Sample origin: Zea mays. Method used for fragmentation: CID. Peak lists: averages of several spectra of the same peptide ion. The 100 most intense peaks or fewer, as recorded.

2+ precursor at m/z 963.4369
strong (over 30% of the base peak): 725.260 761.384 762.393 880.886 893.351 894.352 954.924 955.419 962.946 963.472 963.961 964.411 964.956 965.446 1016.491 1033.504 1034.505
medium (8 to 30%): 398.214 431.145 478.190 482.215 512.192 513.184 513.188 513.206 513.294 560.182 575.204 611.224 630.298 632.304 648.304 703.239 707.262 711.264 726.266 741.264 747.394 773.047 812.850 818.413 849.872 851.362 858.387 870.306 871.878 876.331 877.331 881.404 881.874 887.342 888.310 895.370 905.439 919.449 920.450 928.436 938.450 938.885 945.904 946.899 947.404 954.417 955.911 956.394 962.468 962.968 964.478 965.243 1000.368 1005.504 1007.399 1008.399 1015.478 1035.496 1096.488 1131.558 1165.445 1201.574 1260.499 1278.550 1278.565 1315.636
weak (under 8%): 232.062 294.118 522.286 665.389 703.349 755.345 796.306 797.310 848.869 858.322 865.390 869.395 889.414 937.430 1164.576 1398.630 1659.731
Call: HLFSYIGTNPANDDNTF
Confidence: 0.99
Molecular formula: C86H120N22O29 | Calculated mass: 1924.8592 Da | Share of listed intensity explained: 54% | Cleavages seen: 11 of 16
Interpreted peaks:
- 398.214: b3
- 478.190: y4-H2O
- 513.188: int PANDD
- 611.224: y5
- 630.298: b5-H2O
- 648.304: b5
- 707.262: y6-H2O
- 725.260: y6
- 726.266: y6 M+1
- 761.384: b6
- 762.393: b6 M+1
- 796.306: y7
- 797.310: y7 M+1
- 818.413: b7
- 871.878: b16-H2O++
- 876.331: y8-NH3
- 877.331: y8-NH3 M+1
- 880.886: b16++
- 893.351: y8
- 894.352: y8 M+1
- 895.370: y8 M+2
- 919.449: b8
- 920.450: b8 M+1
- 954.417: prec-H2O++
- 954.924: prec-NH3++
- 955.419: prec-NH3++ M+1
- 955.911: prec-NH3++ M+2
- 1005.504: a9
- 1007.399: y9
- 1008.399: y9 M+1
- 1015.478: b9-H2O
- 1016.491: b9-NH3
- 1033.504: b9
- 1034.505: b9 M+1
- 1035.496: b9 M+2
- 1165.445: y11
- 1201.574: b11
- 1260.499: y12-H2O
- 1278.565: y12
- 1315.636: b12
- 1659.731: b15